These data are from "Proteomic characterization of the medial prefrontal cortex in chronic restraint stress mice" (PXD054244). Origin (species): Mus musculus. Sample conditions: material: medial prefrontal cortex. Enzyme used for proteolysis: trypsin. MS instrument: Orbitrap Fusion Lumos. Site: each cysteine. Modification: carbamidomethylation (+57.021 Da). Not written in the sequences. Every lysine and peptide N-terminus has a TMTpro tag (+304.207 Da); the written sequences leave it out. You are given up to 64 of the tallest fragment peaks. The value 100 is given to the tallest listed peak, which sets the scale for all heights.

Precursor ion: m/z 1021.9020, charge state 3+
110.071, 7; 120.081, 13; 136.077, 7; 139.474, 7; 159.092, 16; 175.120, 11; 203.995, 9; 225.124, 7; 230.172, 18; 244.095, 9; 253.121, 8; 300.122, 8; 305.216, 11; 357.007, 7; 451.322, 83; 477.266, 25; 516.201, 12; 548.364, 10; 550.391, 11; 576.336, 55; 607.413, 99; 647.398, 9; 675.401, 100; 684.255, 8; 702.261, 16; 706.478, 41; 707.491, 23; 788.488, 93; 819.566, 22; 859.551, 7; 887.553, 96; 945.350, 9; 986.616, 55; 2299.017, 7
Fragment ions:
451.32,y1 +K
550.39,y2 +V
607.41,y3 +G
706.48,y4 +V
819.57,y5 +L
477.27,b2 +GD
576.34,b3 +V
675.40,b4 +V
788.49,b5 +L
887.55,b6 +V
986.62,b7 +V
244.10,int(DQ)
300.12,int(PSD)
159.09,immonium W
305.22,cleaved tag
Proposed peptide: GDVVLVVPSDSEADQDAGWLVGVK
Chance of being right: 90%
Mods: only the fixed ones
Molecular formula: C124[13C]14H221N29[15N]4O44
Matched intensity: 79%
Cleavages seen: 11 of 23
Measured neutral mass: 3062.684 Da
Residues whose order the peaks leave open: G1-D2, P8-W19